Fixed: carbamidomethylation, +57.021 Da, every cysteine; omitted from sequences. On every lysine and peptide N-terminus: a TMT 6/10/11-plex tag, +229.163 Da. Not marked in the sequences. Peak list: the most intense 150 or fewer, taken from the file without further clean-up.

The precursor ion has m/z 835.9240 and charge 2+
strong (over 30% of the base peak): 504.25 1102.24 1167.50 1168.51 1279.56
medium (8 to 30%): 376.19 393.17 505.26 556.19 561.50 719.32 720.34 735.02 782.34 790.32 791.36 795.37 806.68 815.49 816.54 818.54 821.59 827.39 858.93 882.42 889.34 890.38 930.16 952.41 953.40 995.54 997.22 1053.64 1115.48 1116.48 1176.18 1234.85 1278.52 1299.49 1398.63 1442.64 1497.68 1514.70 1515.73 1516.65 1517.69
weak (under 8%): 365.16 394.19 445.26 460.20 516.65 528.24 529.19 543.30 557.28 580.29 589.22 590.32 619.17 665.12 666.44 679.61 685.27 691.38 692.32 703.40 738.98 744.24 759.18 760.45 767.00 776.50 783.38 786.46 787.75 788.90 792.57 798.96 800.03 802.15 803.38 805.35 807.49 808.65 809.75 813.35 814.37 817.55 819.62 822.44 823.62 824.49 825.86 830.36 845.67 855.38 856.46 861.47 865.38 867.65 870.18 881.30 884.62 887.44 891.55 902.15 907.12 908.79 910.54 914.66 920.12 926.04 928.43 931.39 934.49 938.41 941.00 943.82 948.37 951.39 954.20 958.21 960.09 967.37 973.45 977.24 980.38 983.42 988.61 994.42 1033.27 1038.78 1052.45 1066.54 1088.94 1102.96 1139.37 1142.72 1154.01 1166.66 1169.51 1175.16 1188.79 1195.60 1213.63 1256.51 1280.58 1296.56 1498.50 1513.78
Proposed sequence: YYYAVYDMVVR (0.99)
Molecular formula: C77[13C]4H116N15[15N]O20S | Monoisotopic mass: 1669.8377 Da | Bonds covered: 7 of 10 | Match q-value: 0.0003 | Observed mass: 1669.833 Da
Fragment annotation:
504.25,y4
619.17,y5
782.34,y6
881.30,y7
952.41,y8
1115.48,y9
1278.52,y10
393.17,b1
556.19,b2
719.32,b3
790.32,b4
889.34,b5
1052.45,b6
1167.50,b7
934.49,y8-H2O
365.16,a1
528.24,a2
691.38,a3
394.19,b1 isotope
505.26,y4 isotope
557.28,b2 isotope

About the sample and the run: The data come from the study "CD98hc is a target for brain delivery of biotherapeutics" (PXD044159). Taxonomy: Homo sapiens. Protein digestion was performed with trypsin. Peptides were fragmented with CID and the spectra were recorded on Orbitrap Fusion. Fragment tolerance: 0.5 m/z.